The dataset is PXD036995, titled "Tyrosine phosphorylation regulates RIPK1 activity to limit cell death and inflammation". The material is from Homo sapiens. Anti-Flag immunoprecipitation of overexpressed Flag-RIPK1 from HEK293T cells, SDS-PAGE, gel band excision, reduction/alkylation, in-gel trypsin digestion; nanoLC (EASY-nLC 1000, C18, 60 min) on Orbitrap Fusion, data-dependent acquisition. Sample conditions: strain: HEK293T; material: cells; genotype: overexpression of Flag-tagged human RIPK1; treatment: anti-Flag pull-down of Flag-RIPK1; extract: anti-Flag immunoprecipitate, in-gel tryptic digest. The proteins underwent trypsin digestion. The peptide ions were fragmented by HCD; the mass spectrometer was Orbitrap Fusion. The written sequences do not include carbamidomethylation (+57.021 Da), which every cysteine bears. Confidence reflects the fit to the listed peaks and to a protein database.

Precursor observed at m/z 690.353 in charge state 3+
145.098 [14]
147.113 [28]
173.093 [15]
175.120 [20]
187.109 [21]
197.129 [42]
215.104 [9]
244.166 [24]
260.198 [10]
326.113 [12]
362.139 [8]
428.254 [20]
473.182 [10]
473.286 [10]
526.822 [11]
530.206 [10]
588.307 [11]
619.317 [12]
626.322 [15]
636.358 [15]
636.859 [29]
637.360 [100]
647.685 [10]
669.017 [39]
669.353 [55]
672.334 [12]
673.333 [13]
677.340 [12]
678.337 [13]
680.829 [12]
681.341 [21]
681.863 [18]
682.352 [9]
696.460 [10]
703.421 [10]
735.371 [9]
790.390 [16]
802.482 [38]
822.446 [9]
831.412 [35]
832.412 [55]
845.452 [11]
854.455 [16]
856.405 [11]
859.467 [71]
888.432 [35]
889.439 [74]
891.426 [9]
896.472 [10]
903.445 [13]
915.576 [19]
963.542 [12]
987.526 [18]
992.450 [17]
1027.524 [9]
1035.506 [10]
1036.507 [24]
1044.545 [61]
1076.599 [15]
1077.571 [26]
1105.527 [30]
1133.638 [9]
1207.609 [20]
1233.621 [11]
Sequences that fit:
#1 DVM(+15.99)KEM(+15.99)GGHHIVALCVLK (good, 90%)
Mods: oxidation on M3 and oxidation on M6
Formula: C88H149N25O26S3
Monoisotopic mass: 2068.0268 Da
From protein: Hypoxanthine-guanine phosphoribosyltransferase (HPRT1, P00492)
Residues the ladder does not order: D1-V2, K4-H9, A13-V16
Explained peaks:
147.11 → y1
187.11 → a2
215.10 → b2
260.20 → y2
362.14 → b3
526.82 → y9++
669.02 → prec-CH4SO+++
669.35 → prec-CH4SO+++ 13C
703.42 → y6
802.48 → y7
845.45 → y15-H2O++
854.46 → y15++
915.58 → y8
Another precursor seems to contribute: GGGGNFGPGPGSNFR, 2+, precursor 689.32. Ions: y1 175.12, y6 677.34, y8 831.41, y9 888.43, y10 1035.51